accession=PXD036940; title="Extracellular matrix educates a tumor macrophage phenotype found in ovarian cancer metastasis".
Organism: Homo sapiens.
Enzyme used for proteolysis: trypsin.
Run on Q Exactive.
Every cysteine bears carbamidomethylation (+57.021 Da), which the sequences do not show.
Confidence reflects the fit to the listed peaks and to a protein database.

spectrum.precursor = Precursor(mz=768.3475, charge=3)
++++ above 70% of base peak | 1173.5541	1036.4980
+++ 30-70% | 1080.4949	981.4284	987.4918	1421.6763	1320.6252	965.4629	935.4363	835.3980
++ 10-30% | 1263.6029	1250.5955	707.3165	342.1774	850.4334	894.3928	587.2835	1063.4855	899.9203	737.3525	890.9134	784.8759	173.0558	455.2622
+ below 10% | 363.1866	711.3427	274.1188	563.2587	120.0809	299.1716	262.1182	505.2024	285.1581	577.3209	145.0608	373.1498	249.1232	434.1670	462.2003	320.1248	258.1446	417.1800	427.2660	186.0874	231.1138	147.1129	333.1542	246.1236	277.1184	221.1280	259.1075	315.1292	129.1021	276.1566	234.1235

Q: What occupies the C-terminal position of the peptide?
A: Lysine [K].

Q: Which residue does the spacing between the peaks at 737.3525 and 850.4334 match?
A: Peak-to-peak difference 113.0809; matches leucine or isoleucine (L/I), residue mass 113.0841.

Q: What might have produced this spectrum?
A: (carb)-EFNAETFTFHADICTLSEK
Confidence in the match: probable

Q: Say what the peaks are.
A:
ion	m/z
F immonium	120.0809
y1-H2O	129.1021
a1	145.0608
y1	147.1129
b1	173.0558
int. NA	186.0874
int. TF-CO	221.1280
int. TF-H2O	231.1138
int. FN-CO	234.1235
int. TF	249.1232
y2-H2O	258.1446
int. FN	262.1182
y2	276.1566
int. NAE	315.1292
b2	320.1248
int. FNA	333.1542
y3	363.1866
b3	434.1670
int. FNAE	462.2003
b4	505.2024
y5	577.3209
y10++	587.2835
y12++	711.3427
y6	737.3525
y13++	784.8759
y14++	835.3980
y7	850.4334
y15-H2O++	890.9134
y15++	899.9203
y16++	935.4363
y8	965.4629
y9	1036.4980
y10	1173.5541
y11	1320.6252
y12	1421.6763

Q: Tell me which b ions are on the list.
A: b1, b2, b3 and b4.

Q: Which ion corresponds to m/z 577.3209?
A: m/z 577.3209 = y5; the last 5 residues (TLSEK), charge 1+.

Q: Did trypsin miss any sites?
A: No missed sites.